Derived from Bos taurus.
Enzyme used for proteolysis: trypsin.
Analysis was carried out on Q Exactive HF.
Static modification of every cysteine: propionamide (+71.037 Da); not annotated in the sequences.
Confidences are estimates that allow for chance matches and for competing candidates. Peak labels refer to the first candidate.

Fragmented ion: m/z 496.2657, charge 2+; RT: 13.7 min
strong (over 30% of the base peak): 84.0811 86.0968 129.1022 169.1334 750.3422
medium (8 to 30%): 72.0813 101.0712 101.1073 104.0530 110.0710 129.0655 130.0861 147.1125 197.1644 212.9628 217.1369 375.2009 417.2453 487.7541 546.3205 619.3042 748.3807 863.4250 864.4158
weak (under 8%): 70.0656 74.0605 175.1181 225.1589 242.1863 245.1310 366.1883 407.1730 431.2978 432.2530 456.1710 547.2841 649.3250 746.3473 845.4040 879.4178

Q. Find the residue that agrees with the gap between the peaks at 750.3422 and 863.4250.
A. The difference is 113.0828, which corresponds to leucine or isoleucine (L/I), residue mass 113.0841.

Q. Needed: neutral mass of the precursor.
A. Applying (m/z − 1.00728) × 2 yields 990.517 Da.

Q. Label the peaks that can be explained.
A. 147.1125 [y1 +K], 417.2453 [y4 +NGV], 619.3042 [y6 +SD], 750.3422 [y7 +M], 863.4250 [y8 +L], 242.1863 [b2 +KL], 746.3473 [b7], 129.1022 [y1-18], 130.0861 [y1-17], 225.1589 [b2-17], 101.1073 [a1], 487.7541 [precursor-17^2], 72.0813 [imm. V], 84.0811 [imm. K-17], 86.0968 [imm. L/I], 104.0530 [imm. M]

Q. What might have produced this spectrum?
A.
#1 KLMSDNGVK | 99%